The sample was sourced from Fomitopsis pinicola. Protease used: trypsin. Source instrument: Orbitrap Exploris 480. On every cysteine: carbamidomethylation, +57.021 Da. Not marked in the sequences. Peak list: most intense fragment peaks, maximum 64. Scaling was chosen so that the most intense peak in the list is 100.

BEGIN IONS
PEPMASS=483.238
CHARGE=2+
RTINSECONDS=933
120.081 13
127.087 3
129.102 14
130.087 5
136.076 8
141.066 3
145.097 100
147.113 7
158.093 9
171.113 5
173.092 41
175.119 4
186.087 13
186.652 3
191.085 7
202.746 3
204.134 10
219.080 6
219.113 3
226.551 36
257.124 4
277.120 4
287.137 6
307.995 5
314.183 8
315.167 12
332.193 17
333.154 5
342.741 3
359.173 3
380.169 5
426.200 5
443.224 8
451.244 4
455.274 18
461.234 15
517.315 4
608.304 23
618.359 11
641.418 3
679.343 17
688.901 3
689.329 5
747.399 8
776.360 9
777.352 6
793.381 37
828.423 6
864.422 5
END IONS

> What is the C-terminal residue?
Residue: lysine (K).

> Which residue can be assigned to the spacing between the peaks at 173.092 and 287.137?
The residue mass of asparagine (N) is 114.043, which matches the gap of 114.045.

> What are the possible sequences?
TANAFEQGK - near certain

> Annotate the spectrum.
- 147.113: y1
- 204.134: y2
- 332.193: y3
- 461.234: y4
- 608.304: y5
- 679.343: y6
- 793.381: y7
- 864.422: y8
- 173.092: b2
- 287.137: b3
- 129.102: y1-H2O
- 130.087: y1-NH3
- 314.183: y3-H2O
- 315.167: y3-NH3
- 443.224: y4-H2O
- 776.360: y7-NH3
- 145.097: a2
- 158.093: int AN-CO
- 186.087: int AN
- 219.113: int AF
- 257.124: int ANA
- 277.120: int FE
- 333.154: int NAF
- 120.081: imm(F)

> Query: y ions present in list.
y1, y2, y3, y4, y5, y6, y7 and y8.